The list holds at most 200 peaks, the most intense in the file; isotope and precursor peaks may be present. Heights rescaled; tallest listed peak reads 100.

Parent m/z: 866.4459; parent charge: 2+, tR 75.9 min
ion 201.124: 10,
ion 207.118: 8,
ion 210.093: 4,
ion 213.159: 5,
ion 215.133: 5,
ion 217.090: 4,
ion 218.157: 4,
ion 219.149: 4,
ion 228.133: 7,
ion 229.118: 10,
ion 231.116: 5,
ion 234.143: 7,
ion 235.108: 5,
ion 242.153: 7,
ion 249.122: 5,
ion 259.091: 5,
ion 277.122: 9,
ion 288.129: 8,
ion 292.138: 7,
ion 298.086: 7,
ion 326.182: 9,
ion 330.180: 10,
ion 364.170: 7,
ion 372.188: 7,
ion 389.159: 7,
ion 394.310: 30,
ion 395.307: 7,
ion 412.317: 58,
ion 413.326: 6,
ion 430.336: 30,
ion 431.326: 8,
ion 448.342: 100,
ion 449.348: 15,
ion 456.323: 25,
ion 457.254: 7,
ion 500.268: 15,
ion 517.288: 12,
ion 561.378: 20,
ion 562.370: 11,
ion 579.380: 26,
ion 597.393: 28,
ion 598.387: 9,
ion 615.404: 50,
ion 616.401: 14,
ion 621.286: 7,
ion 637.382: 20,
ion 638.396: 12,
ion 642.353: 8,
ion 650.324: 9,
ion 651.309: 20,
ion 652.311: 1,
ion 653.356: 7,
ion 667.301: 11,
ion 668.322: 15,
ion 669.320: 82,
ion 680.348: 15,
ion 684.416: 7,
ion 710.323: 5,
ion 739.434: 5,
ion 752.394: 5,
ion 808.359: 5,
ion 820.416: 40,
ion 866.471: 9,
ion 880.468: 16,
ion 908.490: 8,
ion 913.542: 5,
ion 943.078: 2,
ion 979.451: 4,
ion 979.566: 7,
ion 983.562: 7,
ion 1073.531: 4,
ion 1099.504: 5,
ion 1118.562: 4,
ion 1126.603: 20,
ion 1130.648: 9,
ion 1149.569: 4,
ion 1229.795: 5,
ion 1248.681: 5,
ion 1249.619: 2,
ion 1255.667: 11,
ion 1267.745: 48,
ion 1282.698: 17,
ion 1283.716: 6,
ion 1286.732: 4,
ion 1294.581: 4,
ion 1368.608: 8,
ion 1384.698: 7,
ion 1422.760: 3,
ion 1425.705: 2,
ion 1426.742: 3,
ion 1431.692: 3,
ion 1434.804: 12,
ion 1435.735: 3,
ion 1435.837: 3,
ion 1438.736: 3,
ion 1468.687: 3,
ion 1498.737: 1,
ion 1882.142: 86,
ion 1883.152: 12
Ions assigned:
b2: 201.12
b3-H2O: 330.18
y4-NH3: 500.27
y4: 517.29
y5: 680.35
y7: 880.47
y9: 1126.60
y10: 1255.67
y11: 1384.70
Best match: ISFEEFVSIYQELK
Estimated confidence: highly likely, 90%
Other contenders: none in contention
Mods: none | Theoretical neutral mass: 1730.8767 Da | Precursor error: +0.3 ppm | Share of listed intensity explained: 9% | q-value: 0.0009 | Residues whose order the peaks leave open: I1-S2, F6-V7, S8-I9, Q11-K14

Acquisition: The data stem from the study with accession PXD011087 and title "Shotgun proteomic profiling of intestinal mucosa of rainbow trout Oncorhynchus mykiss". The sample was sourced from Oncorhynchus mykiss. Sample conditions: material: posterior intestinal mucosa; treatment: Yersinia ruckeri biotype 1 (CSF007-82) bath exposure; time: 3 days post exposure; extract: FASP tryptic digest. Proteins were proteolysed with trypsin. Measured on TripleTOF 5600.